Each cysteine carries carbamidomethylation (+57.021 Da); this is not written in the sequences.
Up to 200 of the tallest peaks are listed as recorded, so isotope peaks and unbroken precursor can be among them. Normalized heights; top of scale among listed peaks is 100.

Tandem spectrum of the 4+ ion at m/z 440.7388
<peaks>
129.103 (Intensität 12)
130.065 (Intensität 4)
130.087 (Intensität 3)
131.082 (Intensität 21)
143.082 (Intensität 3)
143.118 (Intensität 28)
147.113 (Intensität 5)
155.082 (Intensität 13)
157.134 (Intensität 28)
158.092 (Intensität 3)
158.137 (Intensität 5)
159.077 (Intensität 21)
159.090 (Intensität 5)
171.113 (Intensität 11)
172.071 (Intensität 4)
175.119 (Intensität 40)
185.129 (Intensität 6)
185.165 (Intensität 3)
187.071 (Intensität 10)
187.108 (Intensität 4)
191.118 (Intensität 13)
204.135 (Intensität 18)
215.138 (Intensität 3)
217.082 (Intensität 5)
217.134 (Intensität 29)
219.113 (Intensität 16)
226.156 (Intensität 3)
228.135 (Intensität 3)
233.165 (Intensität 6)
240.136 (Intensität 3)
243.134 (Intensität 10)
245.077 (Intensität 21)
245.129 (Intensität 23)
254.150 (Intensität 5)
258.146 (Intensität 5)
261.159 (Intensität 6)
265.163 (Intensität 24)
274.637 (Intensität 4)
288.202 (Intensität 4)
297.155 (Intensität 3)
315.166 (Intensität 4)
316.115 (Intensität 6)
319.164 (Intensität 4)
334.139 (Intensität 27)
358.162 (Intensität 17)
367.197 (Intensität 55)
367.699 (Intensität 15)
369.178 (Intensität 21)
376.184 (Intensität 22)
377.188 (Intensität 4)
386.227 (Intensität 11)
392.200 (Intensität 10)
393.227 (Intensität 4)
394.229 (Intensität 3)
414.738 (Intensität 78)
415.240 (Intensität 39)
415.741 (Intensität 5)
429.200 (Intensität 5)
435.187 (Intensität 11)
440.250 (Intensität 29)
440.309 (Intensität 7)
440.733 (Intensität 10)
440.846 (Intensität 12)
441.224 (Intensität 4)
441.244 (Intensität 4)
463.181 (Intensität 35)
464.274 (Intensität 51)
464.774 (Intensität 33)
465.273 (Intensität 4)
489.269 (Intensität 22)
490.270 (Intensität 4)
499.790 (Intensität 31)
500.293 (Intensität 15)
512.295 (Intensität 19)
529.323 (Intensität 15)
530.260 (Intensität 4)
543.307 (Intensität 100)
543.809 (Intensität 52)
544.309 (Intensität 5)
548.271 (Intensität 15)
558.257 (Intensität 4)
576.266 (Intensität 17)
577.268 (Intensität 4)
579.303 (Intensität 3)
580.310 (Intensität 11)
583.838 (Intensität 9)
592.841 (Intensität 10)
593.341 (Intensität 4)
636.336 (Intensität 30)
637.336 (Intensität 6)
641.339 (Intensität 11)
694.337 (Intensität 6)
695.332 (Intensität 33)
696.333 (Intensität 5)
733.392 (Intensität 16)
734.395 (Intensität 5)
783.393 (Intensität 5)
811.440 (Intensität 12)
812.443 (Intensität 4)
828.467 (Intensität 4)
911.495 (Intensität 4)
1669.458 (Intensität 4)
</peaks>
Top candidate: FADEIVSAVGIEPTRR - confident, 99%
Modified residues: none
Molecular formula: C77H126N22O25
Monoisotopic mass: 1758.9264 Da
Error: -0.2 ppm
Intensity explained: 62%
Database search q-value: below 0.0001
Taxon: Paracoccus denitrificans
Order not fixed by the main ion series: F1-A2, I11-E12, P13-R15
Assigned peaks: y1 +R 175.12; y4 +PTR 529.32; y4++ 265.16; y6++ +IE 386.23; y7 +G 828.47; y7++ 414.74; y8++ +V 464.27; y9++ +A 499.79; y10++ +S 543.31; y11++ +V 592.84; b2 +FA 219.11; b3 +D 334.14; b4 +E 463.18; b5 +I 576.27; y1-NH3 158.09; y4-NH3 512.30; y5-NH3 641.34; y7-NH3 811.44; y11-H2O++ 583.84; b5-H2O 558.26; a2 191.12; a4 435.19; a5 548.27; internal SA-CO 131.08; internal AV-CO 143.12; internal SA 159.08; internal AV 171.11; internal AD 187.07; internal VS 187.11; internal EI-CO 215.14; internal DE-CO 217.08; internal AVG 228.14; internal VSA-H2O 240.14; internal EI 243.13; internal DE 245.08; internal VSA 258.15; internal SAVG 315.17; internal ADE 316.12; internal DEI 358.16; internal ADEI 429.20; y7++ isotope 415.24; y7++ 2nd isotope 415.74; y8++ isotope 464.77; y8++ 2nd isotope 465.27; y9++ isotope 500.29; y10++ isotope 543.81; y10++ 2nd isotope 544.31; b5 isotope 577.27; y11++ isotope 593.34; y7-NH3 isotope 812.44

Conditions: The sample was obtained from Paracoccus denitrificans PD1222. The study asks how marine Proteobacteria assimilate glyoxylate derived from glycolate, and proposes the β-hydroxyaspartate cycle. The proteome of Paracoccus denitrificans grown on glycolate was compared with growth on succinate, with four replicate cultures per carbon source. The enzyme used for digestion was trypsin. Note that the instrument was Q Exactive.